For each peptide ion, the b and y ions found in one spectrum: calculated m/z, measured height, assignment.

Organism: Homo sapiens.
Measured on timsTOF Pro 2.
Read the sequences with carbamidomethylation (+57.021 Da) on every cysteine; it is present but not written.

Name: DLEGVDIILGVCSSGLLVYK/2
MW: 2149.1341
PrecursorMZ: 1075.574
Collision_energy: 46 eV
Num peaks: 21
310.176 100 y2
358.161 51 b3
409.245 65 y3
415.182 67 b4
514.251 53 b5
522.329 33 y4
629.278 41 b6
635.413 36 y5
692.434 74 y6
742.362 62 b7
779.466 36 y7
855.446 30 b8
866.498 33 y8
968.530 38 b9
1025.551 21 b10
1026.529 54 y9
1124.620 12 b11
1125.597 15 y10
1182.619 35 y11
1295.703 29 y12
1408.787 39 y13

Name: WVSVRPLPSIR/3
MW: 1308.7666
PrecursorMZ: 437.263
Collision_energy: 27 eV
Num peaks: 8
236.648 48 y4++
288.203 39 y2
469.301 51 y8++
472.288 30 y4
512.817 73 y9++
562.351 100 y10++
585.372 30 y5
682.425 38 y6

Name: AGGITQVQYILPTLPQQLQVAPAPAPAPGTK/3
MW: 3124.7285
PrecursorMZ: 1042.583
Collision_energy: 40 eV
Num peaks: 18
299.171 59 b4
453.756 80 y10++
528.278 100 b6
627.346 56 b7
641.362 61 y7
738.414 66 y8
755.405 80 b8
809.452 56 y9
835.965 96 y17++
906.504 74 y10
918.468 43 b9
977.541 44 y11
991.557 47 y20++
1031.552 24 b10
1048.099 62 y21++
1076.610 19 y12
1144.636 40 b11
1204.668 73 y13

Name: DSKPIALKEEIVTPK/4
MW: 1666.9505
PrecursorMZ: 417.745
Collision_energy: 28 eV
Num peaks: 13
244.166 100 y2
345.213 56 y3
363.213 65 b7++
428.214 48 b4
444.282 44 y4
472.277 59 y8++
541.298 30 b5
557.366 58 y5
612.335 43 b6
686.408 45 y6
725.419 56 b7
815.451 44 y7
943.546 32 y8

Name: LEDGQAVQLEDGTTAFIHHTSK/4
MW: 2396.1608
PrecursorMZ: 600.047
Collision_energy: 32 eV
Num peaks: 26
243.134 61 b2
335.193 55 y3
358.161 30 b3
470.754 47 y8++
472.251 32 y4
521.277 52 y9++
543.241 77 b5
600.312 47 y11++
609.310 46 y5
614.278 99 b6
657.826 65 y12++
713.346 57 b7
722.347 100 y13++
722.394 85 y6
778.889 47 y14++
841.405 30 b8
842.918 60 y15++
869.463 35 y7
892.452 52 y16++
940.500 29 y8
954.489 37 b9
1041.548 27 y9
1142.595 26 y10
1199.617 37 y11
1314.644 14 y12
1443.686 18 y13

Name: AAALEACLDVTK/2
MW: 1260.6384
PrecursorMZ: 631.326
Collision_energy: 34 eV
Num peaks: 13
214.119 51 b3
327.203 97 b4
347.229 100 y3
456.245 47 b5
462.256 92 y4
527.282 71 b6
575.340 80 y5
735.371 86 y6
806.408 85 y7
915.424 47 b9
935.450 84 y8
1048.534 84 y9
1119.571 38 y10

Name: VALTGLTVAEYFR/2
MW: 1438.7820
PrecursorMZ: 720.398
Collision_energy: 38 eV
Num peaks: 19
284.197 18 b3
322.187 20 y2
385.245 23 b4
442.266 26 b5
485.251 27 y3
555.350 34 b6
614.293 22 y4
656.398 14 b7
685.330 96 y5
755.466 8 b8
784.399 37 y6
826.503 15 b9
885.446 100 y7
955.546 18 b10
998.531 62 y8
1055.552 45 y9
1156.600 13 y10
1269.684 7 y11
1340.721 17 y12

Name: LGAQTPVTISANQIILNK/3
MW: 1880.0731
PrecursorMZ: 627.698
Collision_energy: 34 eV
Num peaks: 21
242.150 33 b3
261.156 40 y2
370.208 7 b4
374.240 57 y3
471.256 45 b5
487.324 100 y4
557.335 37 y10++
600.408 29 y5
657.393 38 y12++
667.377 73 b7
705.919 64 y13++
728.466 65 y6
768.425 75 b8
842.509 49 y7
881.509 52 b9
913.547 42 y8
968.541 43 b10
1000.579 86 y9
1039.578 4 b11
1113.663 16 y10
1214.710 25 y11

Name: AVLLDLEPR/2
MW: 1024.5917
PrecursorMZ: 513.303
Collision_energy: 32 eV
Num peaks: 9
272.172 59 y2
284.197 26 b3
401.214 41 y3
514.298 36 y4
625.392 30 b6
629.325 84 y5
742.409 100 y6
754.435 31 b7
855.493 42 y7

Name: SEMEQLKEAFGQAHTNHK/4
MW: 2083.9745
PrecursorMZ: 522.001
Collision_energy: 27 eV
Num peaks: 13
488.226 50 b8++
499.262 48 y4
555.776 49 y10++
620.297 100 y11++
636.321 57 y5
684.344 92 y12++
707.358 52 y6
718.308 4 b6
793.867 62 b14++
804.916 56 y14++
846.403 50 b7
1039.507 56 y9
1110.544 21 y10

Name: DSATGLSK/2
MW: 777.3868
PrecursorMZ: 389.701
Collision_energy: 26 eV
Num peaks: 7
203.066 54 b2
234.145 54 y2
347.229 41 y3
404.250 43 y4
505.298 62 y5
576.335 100 y6
663.367 17 y7